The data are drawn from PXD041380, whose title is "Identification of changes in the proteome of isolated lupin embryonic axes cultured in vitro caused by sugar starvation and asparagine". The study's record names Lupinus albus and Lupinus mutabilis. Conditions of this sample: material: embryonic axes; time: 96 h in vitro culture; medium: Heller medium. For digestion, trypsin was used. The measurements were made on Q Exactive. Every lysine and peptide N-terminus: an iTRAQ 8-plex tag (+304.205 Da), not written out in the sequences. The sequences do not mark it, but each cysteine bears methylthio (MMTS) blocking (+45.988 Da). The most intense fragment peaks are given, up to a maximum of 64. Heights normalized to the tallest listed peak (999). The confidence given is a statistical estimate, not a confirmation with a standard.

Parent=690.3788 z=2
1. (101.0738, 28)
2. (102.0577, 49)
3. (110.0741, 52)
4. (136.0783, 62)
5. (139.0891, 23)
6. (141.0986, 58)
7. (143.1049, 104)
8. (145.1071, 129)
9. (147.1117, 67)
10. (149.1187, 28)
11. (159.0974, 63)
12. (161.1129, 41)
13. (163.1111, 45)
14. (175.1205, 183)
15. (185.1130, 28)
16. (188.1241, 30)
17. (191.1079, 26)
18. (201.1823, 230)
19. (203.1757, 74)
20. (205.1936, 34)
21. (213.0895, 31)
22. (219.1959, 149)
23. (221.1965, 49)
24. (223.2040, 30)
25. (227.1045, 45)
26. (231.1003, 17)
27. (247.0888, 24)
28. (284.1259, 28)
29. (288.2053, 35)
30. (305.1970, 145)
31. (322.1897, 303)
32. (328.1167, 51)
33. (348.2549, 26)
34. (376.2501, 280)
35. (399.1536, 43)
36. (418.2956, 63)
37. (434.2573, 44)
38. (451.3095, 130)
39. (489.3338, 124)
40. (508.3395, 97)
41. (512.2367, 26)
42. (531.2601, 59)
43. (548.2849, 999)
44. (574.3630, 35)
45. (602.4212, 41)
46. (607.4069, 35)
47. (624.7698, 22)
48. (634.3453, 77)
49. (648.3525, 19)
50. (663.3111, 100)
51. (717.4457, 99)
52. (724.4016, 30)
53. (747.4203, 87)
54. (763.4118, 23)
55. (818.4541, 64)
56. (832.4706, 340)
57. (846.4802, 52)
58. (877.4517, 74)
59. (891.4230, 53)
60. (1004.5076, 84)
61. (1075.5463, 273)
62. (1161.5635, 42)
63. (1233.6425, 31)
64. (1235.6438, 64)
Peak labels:
175.1205: y1 +R
322.1897: y2 +F
548.2849: y4 +PE
663.3111: y5 +D
891.4230: y7 +LD
1004.5076: y8 +L
376.2501: b1 +A
489.3338: b2 +L
602.4212: b3 +L
717.4457: b4 +D
832.4706: b5 +D
531.2601: y4-NH3
348.2549: a1
213.0895: internal-DP
227.1045: internal-PE
328.1167: internal-DDP
Plausible peptides:
#1 ALLDDPEFR (near certain)
Formula: C55[13C]7H98N15[15N]O19; Monoisotopic mass: 1378.7399 Da; Explained intensity: 49%; Bonds covered: 7 of 8; Measured neutral mass: 1378.743 Da; Residues whose order the peaks leave open: P6-E7